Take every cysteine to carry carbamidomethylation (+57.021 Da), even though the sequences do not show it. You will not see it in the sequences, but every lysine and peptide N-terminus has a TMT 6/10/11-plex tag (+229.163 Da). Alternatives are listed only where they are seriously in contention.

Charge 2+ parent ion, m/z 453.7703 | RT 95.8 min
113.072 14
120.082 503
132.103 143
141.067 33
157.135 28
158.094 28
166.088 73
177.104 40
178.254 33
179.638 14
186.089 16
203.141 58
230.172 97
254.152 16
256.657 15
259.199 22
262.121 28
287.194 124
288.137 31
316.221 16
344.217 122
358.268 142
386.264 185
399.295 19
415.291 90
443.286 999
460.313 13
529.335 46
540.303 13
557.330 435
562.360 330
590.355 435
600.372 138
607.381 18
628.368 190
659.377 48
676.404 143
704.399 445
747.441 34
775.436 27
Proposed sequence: GVGFNAL
Probability: 98%
Modified residues: only the fixed ones
Chemical formula: C39[13C]4H68N9[15N]O11
Calculated mass: 905.5174 Da
Matched intensity: 74%
Bonds covered: 6 of 6
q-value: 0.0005
Protein's organism: Desulfitobacterium hafniense
Termini: one end was not made by the enzyme
Residues the ladder does not order: none
Fragment assignments: 443.29 [b(3)+]; 120.08 [imm F]; 704.40 [b(5)+]; 590.36 [b(4)+]; 562.36 [a(4)+]; 386.26 [b(2)+]; 132.10 [y(1)+]; 676.40 [a(5)+]; 358.27 [a(2)+]; 287.19 [b(1)+]; 230.17 [tag ion]; 415.29 [a(3)+]; 203.14 [y(2)+]; 747.44 [a(6)+]; 158.09 [int(NA-CO)]; 262.12 [int(FN)]; 775.44 [b(6)+]; 259.20 [a(1)+]; 186.09 [int(NA)]

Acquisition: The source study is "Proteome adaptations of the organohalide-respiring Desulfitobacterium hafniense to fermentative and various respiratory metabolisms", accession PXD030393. The origin of the sample is Desulfitobacterium hafniense DCB-2. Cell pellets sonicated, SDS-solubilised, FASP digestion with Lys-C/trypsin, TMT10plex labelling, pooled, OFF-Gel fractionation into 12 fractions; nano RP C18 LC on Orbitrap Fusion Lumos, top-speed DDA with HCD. The sample was digested using trypsin. Which instrument and fragmentation? Orbitrap Fusion Lumos and HCD.